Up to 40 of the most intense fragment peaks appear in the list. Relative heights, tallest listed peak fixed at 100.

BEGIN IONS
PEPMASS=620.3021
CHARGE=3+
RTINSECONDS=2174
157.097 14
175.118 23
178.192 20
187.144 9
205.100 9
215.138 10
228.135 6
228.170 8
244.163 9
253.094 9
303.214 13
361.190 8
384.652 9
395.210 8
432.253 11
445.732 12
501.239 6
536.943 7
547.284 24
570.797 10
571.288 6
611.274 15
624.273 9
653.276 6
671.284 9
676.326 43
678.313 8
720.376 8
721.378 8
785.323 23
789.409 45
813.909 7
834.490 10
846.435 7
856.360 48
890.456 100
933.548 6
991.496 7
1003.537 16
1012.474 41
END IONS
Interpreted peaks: 175.118: y1, 303.214: y2, 432.253: y3, 547.284: y4, 676.326: y5, 789.409: y6, 395.210: y6^2, 890.456: y7, 445.732: y7^2, 1003.537: y8, 813.909: y14^2, 671.284: b6, 785.323: b7, 856.360: b8, 653.276: b6-18, 384.652: b7-17^2, 205.100: a2, 187.144: internal-LT-28, 215.138: internal-LT, 253.094: internal-HD
Candidates, best first:
#1 TMHDSVNALTLEDEKR (0.99)
PTMs: none
Chemical formula: C76H127N23O29S
Calculated mass: 1857.8891 Da
Backbone bonds with an ion: 11 of 15
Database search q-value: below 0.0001
From protein: VPS35 endosomal protein-sorting factor-like (VPS35L, Q7Z3J2)
Residues: 616-631
Organism: Homo sapiens
Stretches of unproven order: T1-M2, H3-V6

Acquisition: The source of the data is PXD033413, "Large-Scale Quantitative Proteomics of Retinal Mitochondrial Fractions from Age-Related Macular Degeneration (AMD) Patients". Source species: Homo sapiens. Experimental condition: material: retinal pigment epithelium, organelle-enriched fraction; clinical group: early AMD (Minnesota Grading System stage 2). Proteins were proteolysed with trypsin. Acquired on Orbitrap Fusion Lumos.